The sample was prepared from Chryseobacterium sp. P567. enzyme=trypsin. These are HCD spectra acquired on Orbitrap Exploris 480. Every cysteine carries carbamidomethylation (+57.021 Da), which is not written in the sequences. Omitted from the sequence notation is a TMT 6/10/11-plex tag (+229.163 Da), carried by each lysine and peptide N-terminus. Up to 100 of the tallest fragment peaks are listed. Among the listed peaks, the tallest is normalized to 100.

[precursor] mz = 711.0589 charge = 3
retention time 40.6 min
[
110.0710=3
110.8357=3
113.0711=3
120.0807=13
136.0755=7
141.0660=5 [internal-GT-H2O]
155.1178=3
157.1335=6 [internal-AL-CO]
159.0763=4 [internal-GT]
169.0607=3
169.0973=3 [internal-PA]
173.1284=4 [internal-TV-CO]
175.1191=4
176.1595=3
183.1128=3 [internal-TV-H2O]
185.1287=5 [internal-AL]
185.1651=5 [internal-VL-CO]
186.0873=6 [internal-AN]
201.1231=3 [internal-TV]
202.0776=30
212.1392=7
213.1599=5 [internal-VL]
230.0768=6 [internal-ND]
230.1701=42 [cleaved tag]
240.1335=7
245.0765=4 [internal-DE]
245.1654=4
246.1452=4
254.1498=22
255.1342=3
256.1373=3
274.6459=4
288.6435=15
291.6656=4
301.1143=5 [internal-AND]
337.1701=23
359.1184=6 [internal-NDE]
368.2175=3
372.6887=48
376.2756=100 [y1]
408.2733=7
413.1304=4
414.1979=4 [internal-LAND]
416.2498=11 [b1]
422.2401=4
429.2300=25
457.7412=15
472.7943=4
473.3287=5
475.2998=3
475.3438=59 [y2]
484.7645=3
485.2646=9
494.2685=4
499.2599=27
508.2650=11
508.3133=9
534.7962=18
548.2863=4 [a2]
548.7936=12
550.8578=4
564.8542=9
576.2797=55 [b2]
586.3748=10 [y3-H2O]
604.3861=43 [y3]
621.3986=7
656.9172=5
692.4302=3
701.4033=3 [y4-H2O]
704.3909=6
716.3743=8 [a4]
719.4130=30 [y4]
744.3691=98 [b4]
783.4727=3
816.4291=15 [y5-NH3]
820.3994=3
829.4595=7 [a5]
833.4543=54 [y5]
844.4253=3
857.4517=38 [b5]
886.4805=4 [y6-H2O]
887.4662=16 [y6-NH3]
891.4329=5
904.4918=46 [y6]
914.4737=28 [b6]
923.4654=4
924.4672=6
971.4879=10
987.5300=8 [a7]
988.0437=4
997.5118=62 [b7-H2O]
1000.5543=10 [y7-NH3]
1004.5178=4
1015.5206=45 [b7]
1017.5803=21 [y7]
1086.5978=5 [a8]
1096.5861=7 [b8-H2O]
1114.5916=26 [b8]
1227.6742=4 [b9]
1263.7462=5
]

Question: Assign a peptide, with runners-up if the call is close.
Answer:
* WCPALGTVLANDEVK, 99%

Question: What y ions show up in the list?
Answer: y1, y2, y3, y4, y5, y6 and y7.

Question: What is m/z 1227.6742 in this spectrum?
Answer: The ion at m/z 1227.6742 is b9, corresponding to the first 9 residues (WCPALGTVL), charge 1+.

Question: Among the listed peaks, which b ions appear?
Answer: b1, b2, b4, b5, b6, b7, b8 and b9.